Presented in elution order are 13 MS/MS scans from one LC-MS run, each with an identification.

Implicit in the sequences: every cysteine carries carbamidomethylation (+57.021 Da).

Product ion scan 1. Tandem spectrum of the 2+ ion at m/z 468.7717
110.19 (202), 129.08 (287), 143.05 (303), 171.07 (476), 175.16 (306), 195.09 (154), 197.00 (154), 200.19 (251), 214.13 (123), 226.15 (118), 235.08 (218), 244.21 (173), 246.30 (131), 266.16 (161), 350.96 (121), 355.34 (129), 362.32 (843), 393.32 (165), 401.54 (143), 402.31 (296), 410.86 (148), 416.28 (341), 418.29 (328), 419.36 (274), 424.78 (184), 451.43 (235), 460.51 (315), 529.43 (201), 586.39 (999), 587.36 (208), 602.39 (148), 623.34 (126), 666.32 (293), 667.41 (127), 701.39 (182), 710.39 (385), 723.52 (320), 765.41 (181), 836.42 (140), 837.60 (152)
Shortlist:
- VNHGLAVAR, near certain
Explained intensity: 38%; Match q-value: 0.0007
Fragment ions:
110.19 202 imm(H)
129.08 287 unassigned
143.05 303 unassigned
171.07 476 unassigned
175.16 306 y1
195.09 154 unassigned
197.00 154 unassigned
200.19 251 unassigned
214.13 123 b2
226.15 118 unassigned
235.08 218 unassigned
244.21 173 unassigned
246.30 131 y2
266.16 161 unassigned
350.96 121 unassigned
355.34 129 unassigned
362.32 843 y7(2+)
393.32 165 unassigned
401.54 143 unassigned
402.31 296 unassigned
410.86 148 unassigned
416.28 341 y4
418.29 328 unassigned
419.36 274 unassigned
424.78 184 unassigned
451.43 235 unassigned
460.51 315 unassigned
529.43 201 y5
586.39 999 y6
587.36 208 y6 M+1
602.39 148 unassigned
623.34 126 unassigned
666.32 293 unassigned
667.41 127 unassigned
701.39 182 unassigned
710.39 385 unassigned
723.52 320 y7
765.41 181 unassigned
836.42 140 unassigned
837.60 152 y8

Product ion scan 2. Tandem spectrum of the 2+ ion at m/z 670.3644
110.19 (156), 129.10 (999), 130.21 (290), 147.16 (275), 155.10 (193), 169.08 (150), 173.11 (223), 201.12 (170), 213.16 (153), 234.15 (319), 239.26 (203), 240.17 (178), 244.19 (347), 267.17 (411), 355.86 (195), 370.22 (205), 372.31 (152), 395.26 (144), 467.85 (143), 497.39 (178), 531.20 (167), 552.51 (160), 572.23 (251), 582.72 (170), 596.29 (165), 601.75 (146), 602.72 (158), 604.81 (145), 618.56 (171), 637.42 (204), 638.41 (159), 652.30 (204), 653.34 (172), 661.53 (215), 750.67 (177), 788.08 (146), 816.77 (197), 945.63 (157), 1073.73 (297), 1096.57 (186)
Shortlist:
- HEKEIIENISK, near certain
Explained intensity: 39%; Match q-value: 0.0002
Fragment ions:
110.19 156 unassigned
129.10 999 y1-H2O
130.21 290 unassigned
147.16 275 y1
155.10 193 unassigned
169.08 150 unassigned
173.11 223 unassigned
201.12 170 unassigned
213.16 153 unassigned
234.15 319 y2
239.26 203 a2
240.17 178 unassigned
244.19 347 unassigned
267.17 411 b2
355.86 195 unassigned
370.22 205 unassigned
372.31 152 unassigned
395.26 144 b3
467.85 143 unassigned
497.39 178 b8(2+)
531.20 167 unassigned
552.51 160 unassigned
572.23 251 unassigned
582.72 170 unassigned
596.29 165 unassigned
601.75 146 unassigned
602.72 158 unassigned
604.81 145 unassigned
618.56 171 unassigned
637.42 204 b5
638.41 159 unassigned
652.30 204 unassigned
653.34 172 unassigned
661.53 215 prec-H2O(2+)
750.67 177 unassigned
788.08 146 unassigned
816.77 197 unassigned
945.63 157 y8
1073.73 297 y9
1096.57 186 unassigned

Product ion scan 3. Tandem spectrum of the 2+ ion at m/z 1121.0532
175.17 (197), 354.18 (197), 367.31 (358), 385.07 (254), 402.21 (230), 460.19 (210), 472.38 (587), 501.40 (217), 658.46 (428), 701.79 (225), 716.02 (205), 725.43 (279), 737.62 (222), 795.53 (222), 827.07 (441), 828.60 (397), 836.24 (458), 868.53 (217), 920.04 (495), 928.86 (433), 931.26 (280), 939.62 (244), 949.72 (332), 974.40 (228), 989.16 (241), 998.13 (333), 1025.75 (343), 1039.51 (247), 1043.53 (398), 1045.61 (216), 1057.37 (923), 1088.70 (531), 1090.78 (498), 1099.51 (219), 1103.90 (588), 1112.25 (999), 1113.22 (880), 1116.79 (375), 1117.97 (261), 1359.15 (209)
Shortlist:
- INRDNTVNYELNHSVSHTK, very likely
Explained intensity: 26%; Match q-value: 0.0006
Fragment ions:
175.17 197 unassigned
354.18 197 unassigned
367.31 358 b3-NH3 or y3-H2O
385.07 254 y3
402.21 230 unassigned
460.19 210 unassigned
472.38 587 y4
501.40 217 unassigned
658.46 428 y6
701.79 225 unassigned
716.02 205 unassigned
725.43 279 unassigned
737.62 222 unassigned
795.53 222 y7 or b7-H2O
827.07 441 unassigned
828.60 397 unassigned
836.24 458 b14(2+)
868.53 217 unassigned
920.04 495 unassigned
928.86 433 unassigned
931.26 280 unassigned
939.62 244 unassigned
949.72 332 unassigned
974.40 228 unassigned
989.16 241 unassigned
998.13 333 unassigned
1025.75 343 unassigned
1039.51 247 unassigned
1043.53 398 unassigned
1045.61 216 unassigned
1057.37 923 unassigned
1088.70 531 unassigned
1090.78 498 b9
1099.51 219 unassigned
1103.90 588 unassigned
1112.25 999 prec-H2O(2+)
1113.22 880 unassigned
1116.79 375 unassigned
1117.97 261 unassigned
1359.15 209 unassigned

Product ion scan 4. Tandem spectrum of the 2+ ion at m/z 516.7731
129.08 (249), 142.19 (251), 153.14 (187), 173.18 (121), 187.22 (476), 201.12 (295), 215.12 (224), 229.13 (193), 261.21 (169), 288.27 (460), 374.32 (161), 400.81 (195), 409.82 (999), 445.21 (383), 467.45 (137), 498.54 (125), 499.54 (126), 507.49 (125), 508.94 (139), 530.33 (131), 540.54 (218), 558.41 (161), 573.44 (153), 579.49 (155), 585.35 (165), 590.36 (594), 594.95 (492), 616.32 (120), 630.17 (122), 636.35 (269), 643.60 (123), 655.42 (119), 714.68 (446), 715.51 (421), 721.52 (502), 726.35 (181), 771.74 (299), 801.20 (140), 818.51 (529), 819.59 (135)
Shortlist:
- LTPMTDINK, near certain
Explained intensity: 38%; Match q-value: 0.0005
Fragment ions:
129.08 249 y1-H2O
142.19 251 unassigned
153.14 187 unassigned
173.18 121 unassigned
187.22 476 a2
201.12 295 unassigned
215.12 224 b2
229.13 193 unassigned
261.21 169 y2
288.27 460 unassigned
374.32 161 y3
400.81 195 unassigned
409.82 999 y7(2+)
445.21 383 unassigned
467.45 137 unassigned
498.54 125 unassigned
499.54 126 unassigned
507.49 125 unassigned
508.94 139 unassigned
530.33 131 unassigned
540.54 218 unassigned
558.41 161 unassigned
573.44 153 unassigned
579.49 155 unassigned
585.35 165 unassigned
590.36 594 y5
594.95 492 unassigned
616.32 120 unassigned
630.17 122 unassigned
636.35 269 unassigned
643.60 123 unassigned
655.42 119 unassigned
714.68 446 unassigned
715.51 421 unassigned
721.52 502 y6
726.35 181 unassigned
771.74 299 unassigned
801.20 140 unassigned
818.51 529 y7
819.59 135 y7 M+1

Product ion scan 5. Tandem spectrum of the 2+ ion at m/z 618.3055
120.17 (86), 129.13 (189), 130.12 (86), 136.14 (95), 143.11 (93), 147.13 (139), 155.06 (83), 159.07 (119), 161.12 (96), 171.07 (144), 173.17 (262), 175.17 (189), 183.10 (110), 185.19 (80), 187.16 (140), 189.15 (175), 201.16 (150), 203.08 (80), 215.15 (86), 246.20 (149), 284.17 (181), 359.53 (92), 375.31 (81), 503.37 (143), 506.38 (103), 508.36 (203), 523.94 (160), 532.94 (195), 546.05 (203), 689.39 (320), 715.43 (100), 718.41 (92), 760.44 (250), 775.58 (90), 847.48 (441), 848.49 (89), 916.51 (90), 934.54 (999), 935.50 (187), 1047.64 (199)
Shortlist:
- STISSAWQEAR, near certain
Explained intensity: 58%; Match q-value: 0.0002
Fragment ions:
120.17 86 unassigned
129.13 189 unassigned
130.12 86 unassigned
136.14 95 unassigned
143.11 93 unassigned
147.13 139 unassigned
155.06 83 unassigned
159.07 119 imm(W)
161.12 96 a2
171.07 144 b2-H2O
173.17 262 unassigned
175.17 189 y1
183.10 110 unassigned
185.19 80 unassigned
187.16 140 unassigned
189.15 175 b2
201.16 150 unassigned
203.08 80 unassigned
215.15 86 unassigned
246.20 149 y2
284.17 181 b3-H2O
359.53 92 unassigned
375.31 81 y3
503.37 143 y4
506.38 103 unassigned
508.36 203 unassigned
523.94 160 unassigned
532.94 195 unassigned
546.05 203 unassigned
689.39 320 y5
715.43 100 b7-H2O
718.41 92 unassigned
760.44 250 y6
775.58 90 unassigned
847.48 441 y7
848.49 89 y7 M+1
916.51 90 y8-H2O
934.54 999 y8
935.50 187 y8 M+1
1047.64 199 y9

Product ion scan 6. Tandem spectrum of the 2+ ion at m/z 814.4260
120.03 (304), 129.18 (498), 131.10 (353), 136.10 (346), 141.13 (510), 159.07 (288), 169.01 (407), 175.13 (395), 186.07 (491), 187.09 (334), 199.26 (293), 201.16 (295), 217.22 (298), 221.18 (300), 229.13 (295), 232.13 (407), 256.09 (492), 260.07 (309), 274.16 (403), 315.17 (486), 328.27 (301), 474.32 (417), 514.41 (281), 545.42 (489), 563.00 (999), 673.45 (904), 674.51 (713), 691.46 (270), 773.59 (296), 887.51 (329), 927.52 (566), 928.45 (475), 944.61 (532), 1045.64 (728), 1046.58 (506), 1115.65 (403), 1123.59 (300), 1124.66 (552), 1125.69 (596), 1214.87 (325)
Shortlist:
- NAEVVGNPVCQSIIK, very likely
Explained intensity: 20%; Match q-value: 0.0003
Fragment ions:
120.03 304 unassigned
129.18 498 y1-H2O
131.10 353 unassigned
136.10 346 unassigned
141.13 510 unassigned
159.07 288 unassigned
169.01 407 b2-NH3
175.13 395 unassigned
186.07 491 b2
187.09 334 unassigned
199.26 293 unassigned
201.16 295 unassigned
217.22 298 unassigned
221.18 300 unassigned
229.13 295 unassigned
232.13 407 unassigned
256.09 492 unassigned
260.07 309 y2
274.16 403 unassigned
315.17 486 b3
328.27 301 unassigned
474.32 417 unassigned
514.41 281 unassigned
545.42 489 unassigned
563.00 999 unassigned
673.45 904 unassigned
674.51 713 unassigned
691.46 270 unassigned
773.59 296 unassigned
887.51 329 unassigned
927.52 566 unassigned
928.45 475 unassigned
944.61 532 y8
1045.64 728 unassigned
1046.58 506 unassigned
1115.65 403 y10
1123.59 300 unassigned
1124.66 552 unassigned
1125.69 596 unassigned
1214.87 325 y11

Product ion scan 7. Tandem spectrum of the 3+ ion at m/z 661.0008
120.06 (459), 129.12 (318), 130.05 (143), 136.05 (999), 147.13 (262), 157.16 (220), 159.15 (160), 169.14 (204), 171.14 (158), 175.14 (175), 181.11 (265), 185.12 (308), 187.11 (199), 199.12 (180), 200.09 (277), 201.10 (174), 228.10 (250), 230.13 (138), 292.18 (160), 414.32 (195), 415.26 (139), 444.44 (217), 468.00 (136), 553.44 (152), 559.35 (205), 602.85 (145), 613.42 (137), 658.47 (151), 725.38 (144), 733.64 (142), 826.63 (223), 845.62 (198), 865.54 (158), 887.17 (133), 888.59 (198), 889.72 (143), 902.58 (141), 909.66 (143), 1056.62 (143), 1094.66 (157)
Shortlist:
- YQDNLNIFM(+15.99)TTAHGIVK, very likely
Explained intensity: 35%; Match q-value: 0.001
Fragment ions:
120.06 459 imm(F)
129.12 318 y1-H2O
130.05 143 unassigned
136.05 999 imm(Y)
147.13 262 y1
157.16 220 unassigned
159.15 160 unassigned
169.14 204 unassigned
171.14 158 unassigned
175.14 175 unassigned
181.11 265 unassigned
185.12 308 unassigned
187.11 199 unassigned
199.12 180 unassigned
200.09 277 unassigned
201.10 174 unassigned
228.10 250 unassigned
230.13 138 unassigned
292.18 160 b2
414.32 195 unassigned
415.26 139 unassigned
444.44 217 unassigned
468.00 136 unassigned
553.44 152 y5
559.35 205 unassigned
602.85 145 unassigned
613.42 137 unassigned
658.47 151 unassigned
725.38 144 y7
733.64 142 unassigned
826.63 223 y8
845.62 198 y15(2+)
865.54 158 unassigned
887.17 133 unassigned
888.59 198 unassigned
889.72 143 unassigned
902.58 141 unassigned
909.66 143 unassigned
1056.62 143 unassigned
1094.66 157 unassigned

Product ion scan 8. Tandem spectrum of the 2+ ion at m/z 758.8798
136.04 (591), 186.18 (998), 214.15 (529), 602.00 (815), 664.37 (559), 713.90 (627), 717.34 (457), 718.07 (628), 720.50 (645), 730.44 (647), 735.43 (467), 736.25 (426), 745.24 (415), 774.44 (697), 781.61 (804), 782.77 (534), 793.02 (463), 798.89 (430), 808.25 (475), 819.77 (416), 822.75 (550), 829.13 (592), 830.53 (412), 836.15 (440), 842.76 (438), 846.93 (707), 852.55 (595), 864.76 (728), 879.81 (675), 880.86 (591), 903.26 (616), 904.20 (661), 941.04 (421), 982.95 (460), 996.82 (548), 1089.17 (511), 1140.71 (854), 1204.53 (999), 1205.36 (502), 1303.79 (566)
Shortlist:
- NVYSGNFALQTFR, very likely
Explained intensity: 22%; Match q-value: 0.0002
Fragment ions:
136.04 591 imm(Y)
186.18 998 a2
214.15 529 b2
602.00 815 unassigned
664.37 559 y5
713.90 627 unassigned
717.34 457 unassigned
718.07 628 unassigned
720.50 645 unassigned
730.44 647 unassigned
735.43 467 y6
736.25 426 unassigned
745.24 415 unassigned
774.44 697 unassigned
781.61 804 unassigned
782.77 534 unassigned
793.02 463 unassigned
798.89 430 unassigned
808.25 475 unassigned
819.77 416 unassigned
822.75 550 unassigned
829.13 592 unassigned
830.53 412 unassigned
836.15 440 unassigned
842.76 438 unassigned
846.93 707 unassigned
852.55 595 unassigned
864.76 728 unassigned
879.81 675 unassigned
880.86 591 unassigned
903.26 616 unassigned
904.20 661 unassigned
941.04 421 unassigned
982.95 460 unassigned
996.82 548 y8
1089.17 511 unassigned
1140.71 854 y10
1204.53 999 unassigned
1205.36 502 unassigned
1303.79 566 y11

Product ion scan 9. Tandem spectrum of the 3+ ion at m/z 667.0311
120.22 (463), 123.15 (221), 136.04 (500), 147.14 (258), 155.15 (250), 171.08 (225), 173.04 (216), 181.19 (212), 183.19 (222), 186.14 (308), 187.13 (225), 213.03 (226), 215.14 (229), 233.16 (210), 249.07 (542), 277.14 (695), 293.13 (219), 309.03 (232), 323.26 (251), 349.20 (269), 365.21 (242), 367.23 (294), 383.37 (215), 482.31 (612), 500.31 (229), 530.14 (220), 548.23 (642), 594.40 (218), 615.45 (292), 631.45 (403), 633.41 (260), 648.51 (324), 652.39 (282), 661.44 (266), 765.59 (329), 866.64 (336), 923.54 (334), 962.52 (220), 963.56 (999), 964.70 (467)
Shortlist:
- IYVPGTYEIPTIASYIAK, near certain
Explained intensity: 49%; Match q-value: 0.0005
Fragment ions:
120.22 463 unassigned
123.15 221 unassigned
136.04 500 imm(Y)
147.14 258 y1
155.15 250 unassigned
171.08 225 unassigned
173.04 216 unassigned
181.19 212 unassigned
183.19 222 unassigned
186.14 308 unassigned
187.13 225 unassigned
213.03 226 unassigned
215.14 229 unassigned
233.16 210 unassigned
249.07 542 a2
277.14 695 b2
293.13 219 unassigned
309.03 232 unassigned
323.26 251 unassigned
349.20 269 unassigned
365.21 242 unassigned
367.23 294 unassigned
383.37 215 y7(2+)
482.31 612 y9(2+)
500.31 229 unassigned
530.14 220 unassigned
548.23 642 unassigned
594.40 218 y11-H2O(2+)
615.45 292 unassigned
631.45 403 b6
633.41 260 unassigned
648.51 324 unassigned
652.39 282 y6
661.44 266 prec-H2O(3+)
765.59 329 y7
866.64 336 y8
923.54 334 b8
962.52 220 unassigned
963.56 999 y9
964.70 467 y9 M+1

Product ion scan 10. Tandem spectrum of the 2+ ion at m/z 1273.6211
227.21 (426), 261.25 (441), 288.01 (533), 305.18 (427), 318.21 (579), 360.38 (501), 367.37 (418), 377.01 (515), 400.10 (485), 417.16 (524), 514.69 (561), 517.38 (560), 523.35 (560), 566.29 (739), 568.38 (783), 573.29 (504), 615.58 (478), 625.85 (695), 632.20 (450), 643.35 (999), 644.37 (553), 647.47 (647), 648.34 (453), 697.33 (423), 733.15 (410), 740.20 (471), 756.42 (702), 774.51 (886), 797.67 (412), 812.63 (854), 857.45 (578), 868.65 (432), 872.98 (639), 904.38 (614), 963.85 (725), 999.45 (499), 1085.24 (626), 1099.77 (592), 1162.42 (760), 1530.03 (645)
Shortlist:
- TTDVTGSIELPEGIEMVMPGDNIK, very likely
Explained intensity: 23%; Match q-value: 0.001
Fragment ions:
227.21 426 unassigned
261.25 441 unassigned
288.01 533 unassigned
305.18 427 unassigned
318.21 579 b3
360.38 501 unassigned
367.37 418 unassigned
377.01 515 unassigned
400.10 485 unassigned
417.16 524 b4
514.69 561 unassigned
517.38 560 unassigned
523.35 560 unassigned
566.29 739 unassigned
568.38 783 unassigned
573.29 504 unassigned
615.58 478 unassigned
625.85 695 unassigned
632.20 450 unassigned
643.35 999 y6
644.37 553 y6 M+1
647.47 647 unassigned
648.34 453 unassigned
697.33 423 unassigned
733.15 410 unassigned
740.20 471 unassigned
756.42 702 unassigned
774.51 886 y7
797.67 412 unassigned
812.63 854 unassigned
857.45 578 unassigned
868.65 432 unassigned
872.98 639 unassigned
904.38 614 b9
963.85 725 unassigned
999.45 499 b10-H2O
1085.24 626 unassigned
1099.77 592 unassigned
1162.42 760 unassigned
1530.03 645 y14

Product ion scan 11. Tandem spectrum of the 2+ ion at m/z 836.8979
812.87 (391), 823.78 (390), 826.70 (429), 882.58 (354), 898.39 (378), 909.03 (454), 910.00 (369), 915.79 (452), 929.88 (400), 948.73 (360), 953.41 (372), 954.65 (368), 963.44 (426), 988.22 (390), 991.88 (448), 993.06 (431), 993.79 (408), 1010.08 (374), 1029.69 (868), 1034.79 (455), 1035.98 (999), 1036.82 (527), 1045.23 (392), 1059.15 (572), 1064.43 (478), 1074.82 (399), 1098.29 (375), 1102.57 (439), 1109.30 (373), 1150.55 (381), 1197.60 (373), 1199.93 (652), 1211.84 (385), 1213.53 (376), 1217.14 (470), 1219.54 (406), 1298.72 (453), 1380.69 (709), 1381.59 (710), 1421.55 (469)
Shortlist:
- MNESFAQLFEESLK, very likely
Explained intensity: 9%; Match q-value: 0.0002
Fragment ions:
812.87 391 unassigned
823.78 390 unassigned
826.70 429 unassigned
882.58 354 unassigned
898.39 378 unassigned
909.03 454 unassigned
910.00 369 unassigned
915.79 452 unassigned
929.88 400 unassigned
948.73 360 unassigned
953.41 372 unassigned
954.65 368 unassigned
963.44 426 unassigned
988.22 390 unassigned
991.88 448 unassigned
993.06 431 unassigned
993.79 408 unassigned
1010.08 374 unassigned
1029.69 868 unassigned
1034.79 455 unassigned
1035.98 999 unassigned
1036.82 527 unassigned
1045.23 392 unassigned
1059.15 572 unassigned
1064.43 478 y9
1074.82 399 unassigned
1098.29 375 unassigned
1102.57 439 unassigned
1109.30 373 unassigned
1150.55 381 unassigned
1197.60 373 b10
1199.93 652 unassigned
1211.84 385 y10
1213.53 376 unassigned
1217.14 470 unassigned
1219.54 406 unassigned
1298.72 453 y11
1380.69 709 unassigned
1381.59 710 unassigned
1421.55 469 unassigned

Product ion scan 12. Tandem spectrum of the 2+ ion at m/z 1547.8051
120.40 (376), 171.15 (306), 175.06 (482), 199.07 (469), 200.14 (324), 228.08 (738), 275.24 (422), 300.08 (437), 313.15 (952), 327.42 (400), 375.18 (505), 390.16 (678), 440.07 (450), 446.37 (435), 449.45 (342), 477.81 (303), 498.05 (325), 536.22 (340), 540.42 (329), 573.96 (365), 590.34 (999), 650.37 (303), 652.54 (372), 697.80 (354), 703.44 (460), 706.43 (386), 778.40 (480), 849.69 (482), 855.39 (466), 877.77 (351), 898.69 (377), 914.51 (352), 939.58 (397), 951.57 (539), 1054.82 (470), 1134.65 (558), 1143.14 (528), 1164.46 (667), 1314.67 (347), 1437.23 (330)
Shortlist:
- VVNINISDLSPQITWGTNPDQVISIDQK, very likely
Explained intensity: 31%; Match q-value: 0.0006
Fragment ions:
120.40 376 unassigned
171.15 306 a2
175.06 482 unassigned
199.07 469 b2
200.14 324 unassigned
228.08 738 unassigned
275.24 422 y2
300.08 437 unassigned
313.15 952 b3
327.42 400 unassigned
375.18 505 unassigned
390.16 678 y3
440.07 450 unassigned
446.37 435 unassigned
449.45 342 unassigned
477.81 303 unassigned
498.05 325 unassigned
536.22 340 unassigned
540.42 329 b5
573.96 365 unassigned
590.34 999 y5
650.37 303 unassigned
652.54 372 unassigned
697.80 354 unassigned
703.44 460 y6
706.43 386 unassigned
778.40 480 unassigned
849.69 482 unassigned
855.39 466 b8
877.77 351 unassigned
898.69 377 unassigned
914.51 352 unassigned
939.58 397 unassigned
951.57 539 unassigned
1054.82 470 unassigned
1134.65 558 b11-H2O
1143.14 528 unassigned
1164.46 667 unassigned
1314.67 347 unassigned
1437.23 330 unassigned

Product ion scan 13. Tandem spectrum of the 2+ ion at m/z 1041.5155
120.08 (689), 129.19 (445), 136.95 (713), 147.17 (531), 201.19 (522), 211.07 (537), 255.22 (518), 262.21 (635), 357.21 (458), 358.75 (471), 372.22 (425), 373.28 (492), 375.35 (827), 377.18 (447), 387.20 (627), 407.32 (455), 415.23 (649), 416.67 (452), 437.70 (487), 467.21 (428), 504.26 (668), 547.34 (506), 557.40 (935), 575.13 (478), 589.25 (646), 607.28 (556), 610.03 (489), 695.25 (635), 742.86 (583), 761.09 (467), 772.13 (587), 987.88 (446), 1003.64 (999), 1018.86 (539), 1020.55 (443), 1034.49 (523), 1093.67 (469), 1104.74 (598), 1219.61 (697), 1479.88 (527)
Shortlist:
- NFLEVFIDTPIEICESR, very likely
Explained intensity: 27%; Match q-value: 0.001
Fragment ions:
120.08 689 imm(F)
129.19 445 unassigned
136.95 713 unassigned
147.17 531 unassigned
201.19 522 unassigned
211.07 537 unassigned
255.22 518 unassigned
262.21 635 y2 or b2
357.21 458 b3-H2O
358.75 471 unassigned
372.22 425 unassigned
373.28 492 unassigned
375.35 827 b3
377.18 447 unassigned
387.20 627 unassigned
407.32 455 unassigned
415.23 649 unassigned
416.67 452 unassigned
437.70 487 unassigned
467.21 428 unassigned
504.26 668 b4
547.34 506 unassigned
557.40 935 unassigned
575.13 478 unassigned
589.25 646 unassigned
607.28 556 unassigned
610.03 489 unassigned
695.25 635 unassigned
742.86 583 unassigned
761.09 467 unassigned
772.13 587 unassigned
987.88 446 unassigned
1003.64 999 y8
1018.86 539 unassigned
1020.55 443 unassigned
1034.49 523 unassigned
1093.67 469 unassigned
1104.74 598 y9
1219.61 697 y10
1479.88 527 y12

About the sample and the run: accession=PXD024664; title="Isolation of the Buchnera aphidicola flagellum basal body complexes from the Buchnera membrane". Taxonomy: Buchnera aphidicola str. APS (Acyrthosiphon pisum). Sample details: strain: APS (symbiont of Acyrthosiphon pisum); material: Buchnera cells isolated from pea aphids; host: Acyrthosiphon pisum line LSR1, 4th instar. The protease here was trypsin. Spectra from Orbitrap Fusion. Fragment m/z values are accurate only to about 0.5.